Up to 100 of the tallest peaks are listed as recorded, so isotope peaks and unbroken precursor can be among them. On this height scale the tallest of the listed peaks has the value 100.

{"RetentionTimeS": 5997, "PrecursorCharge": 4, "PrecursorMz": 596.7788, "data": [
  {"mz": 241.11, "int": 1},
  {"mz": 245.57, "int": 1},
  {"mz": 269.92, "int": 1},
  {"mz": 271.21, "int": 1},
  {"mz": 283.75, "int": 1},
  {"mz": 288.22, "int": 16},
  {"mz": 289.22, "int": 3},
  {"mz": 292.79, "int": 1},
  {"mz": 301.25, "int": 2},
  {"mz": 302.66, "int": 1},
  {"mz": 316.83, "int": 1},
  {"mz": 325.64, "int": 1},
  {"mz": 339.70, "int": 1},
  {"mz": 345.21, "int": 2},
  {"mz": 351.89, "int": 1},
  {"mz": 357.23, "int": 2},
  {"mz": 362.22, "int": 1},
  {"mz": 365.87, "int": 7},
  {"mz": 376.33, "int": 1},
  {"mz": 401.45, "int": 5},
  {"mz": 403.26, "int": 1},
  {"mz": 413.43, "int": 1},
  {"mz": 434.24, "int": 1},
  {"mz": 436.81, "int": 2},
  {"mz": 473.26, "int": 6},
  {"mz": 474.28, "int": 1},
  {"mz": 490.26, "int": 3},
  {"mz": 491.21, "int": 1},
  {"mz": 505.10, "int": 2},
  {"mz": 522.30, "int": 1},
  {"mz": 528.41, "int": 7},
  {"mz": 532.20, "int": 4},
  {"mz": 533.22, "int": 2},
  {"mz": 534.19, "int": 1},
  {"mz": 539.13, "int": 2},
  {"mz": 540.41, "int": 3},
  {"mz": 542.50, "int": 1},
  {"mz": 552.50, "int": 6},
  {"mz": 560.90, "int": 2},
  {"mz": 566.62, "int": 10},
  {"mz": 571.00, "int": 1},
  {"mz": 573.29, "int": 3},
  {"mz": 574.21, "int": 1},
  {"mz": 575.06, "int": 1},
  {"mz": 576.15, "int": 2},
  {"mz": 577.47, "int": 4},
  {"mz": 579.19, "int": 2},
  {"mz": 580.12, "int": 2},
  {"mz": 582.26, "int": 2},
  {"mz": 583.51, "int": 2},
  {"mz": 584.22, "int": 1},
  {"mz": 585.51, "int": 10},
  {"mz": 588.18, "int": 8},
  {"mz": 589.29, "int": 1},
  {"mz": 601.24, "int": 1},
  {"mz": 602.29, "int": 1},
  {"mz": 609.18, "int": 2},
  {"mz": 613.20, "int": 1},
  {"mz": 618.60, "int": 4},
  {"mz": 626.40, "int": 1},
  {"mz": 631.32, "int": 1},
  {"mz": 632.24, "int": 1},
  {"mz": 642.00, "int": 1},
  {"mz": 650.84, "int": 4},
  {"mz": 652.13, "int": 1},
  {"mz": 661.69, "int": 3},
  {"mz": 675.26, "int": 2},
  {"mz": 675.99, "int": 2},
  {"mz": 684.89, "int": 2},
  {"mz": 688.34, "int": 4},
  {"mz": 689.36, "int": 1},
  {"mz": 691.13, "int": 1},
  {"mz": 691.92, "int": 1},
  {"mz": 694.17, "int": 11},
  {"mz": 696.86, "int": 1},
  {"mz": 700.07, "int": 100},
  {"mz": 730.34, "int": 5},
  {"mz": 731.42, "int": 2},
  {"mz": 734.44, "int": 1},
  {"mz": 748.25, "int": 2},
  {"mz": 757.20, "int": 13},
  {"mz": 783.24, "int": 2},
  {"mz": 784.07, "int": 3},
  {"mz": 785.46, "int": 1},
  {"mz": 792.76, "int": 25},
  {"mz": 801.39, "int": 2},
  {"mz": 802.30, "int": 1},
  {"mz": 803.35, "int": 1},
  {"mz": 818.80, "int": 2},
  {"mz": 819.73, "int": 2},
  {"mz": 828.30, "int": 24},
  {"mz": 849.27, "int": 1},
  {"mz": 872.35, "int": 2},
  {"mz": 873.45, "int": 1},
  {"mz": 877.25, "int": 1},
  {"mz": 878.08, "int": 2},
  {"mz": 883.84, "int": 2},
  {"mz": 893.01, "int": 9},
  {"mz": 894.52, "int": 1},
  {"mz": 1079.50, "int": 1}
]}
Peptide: [+229.1629]-DQQEAALVDMVNDGVEDLR with a calcium ion in place of two protons (+37.947 Da) (unlocalised) 90%
Source protein: Glutathione S-transferase P (GSTP1, P09211); Species: Homo sapiens; Observed mass: 2383.086 Da
Marked peaks: y(12)^2 = 700.07 | y(14)^2 = 792.76 | y(15)^2 = 828.30 | y(2) = 288.22 | y(13)^2 = 757.20 | b(2) = 473.26 | b(4) = 730.34 | y(11)^2 = 650.84 | y(4) = 532.20 | y(6) = 688.34 | a(3) = 573.29 | b(6) = 872.35 | b(1) = 345.21 | b(4) M+1 = 731.42 | b(2) M+1 = 474.28 | b(6) M+1 = 873.45 | y(6) M+1 = 689.36

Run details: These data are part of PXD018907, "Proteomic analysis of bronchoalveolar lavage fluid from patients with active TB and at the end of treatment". Organism: Homo sapiens. Experimental condition: material: bronchoalveolar lavage fluid supernatant; mixed groups: active TB pretreatment and end of treatment in one TMT set; extract: albumin and IgG depleted, C18 StageTip fractionated peptides; fraction: fraction 3. enzyme=trypsin. Spectra were recorded on Orbitrap Fusion Lumos using CID fragmentation. Fragment masses are of low resolution, good to about 0.5 m/z.